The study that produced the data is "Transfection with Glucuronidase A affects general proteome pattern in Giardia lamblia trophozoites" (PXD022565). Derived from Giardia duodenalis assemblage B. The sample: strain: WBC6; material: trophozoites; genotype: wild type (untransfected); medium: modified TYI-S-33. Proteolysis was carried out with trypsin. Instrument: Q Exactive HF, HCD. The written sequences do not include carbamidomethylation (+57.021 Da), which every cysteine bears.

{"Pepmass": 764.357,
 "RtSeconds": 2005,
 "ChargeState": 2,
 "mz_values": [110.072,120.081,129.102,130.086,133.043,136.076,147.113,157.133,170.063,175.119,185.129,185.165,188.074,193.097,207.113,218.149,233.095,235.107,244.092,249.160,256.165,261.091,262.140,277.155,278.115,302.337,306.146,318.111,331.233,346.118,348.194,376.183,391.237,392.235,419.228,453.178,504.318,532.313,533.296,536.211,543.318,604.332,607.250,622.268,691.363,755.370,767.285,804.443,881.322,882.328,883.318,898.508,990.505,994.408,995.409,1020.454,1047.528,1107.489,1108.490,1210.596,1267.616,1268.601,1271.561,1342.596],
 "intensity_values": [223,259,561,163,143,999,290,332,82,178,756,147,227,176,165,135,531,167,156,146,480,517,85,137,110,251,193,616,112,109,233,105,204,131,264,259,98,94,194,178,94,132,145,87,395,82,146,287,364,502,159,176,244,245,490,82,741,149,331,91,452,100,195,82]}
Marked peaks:
147.113  y1 +K
218.149  y2 +A
331.233  y3 +L
533.296  y5 +SD
604.332  y6 +A
691.363  y7 +S
804.443  y8 +L
990.505  y10 +GE
1047.528  y11 +G
1210.596  y12 +Y
1267.616  y13 +G
261.091  b2 +ME
318.111  b3 +G
995.409  b10
129.102  y1-H2O
130.086  y1-NH3
233.095  a2
244.092  int GGE
278.115  int GYG
136.076  imm Y
Peptide: MEGYGGELSASDLAK
Confidence in the match: very high, 99%
Chemical formula: C64H102N16O25S; Intensity explained: 45%; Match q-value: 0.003; Measured neutral mass: 1526.699 Da; Stretches of unproven order: M1-E2, G6-E7, S11-D12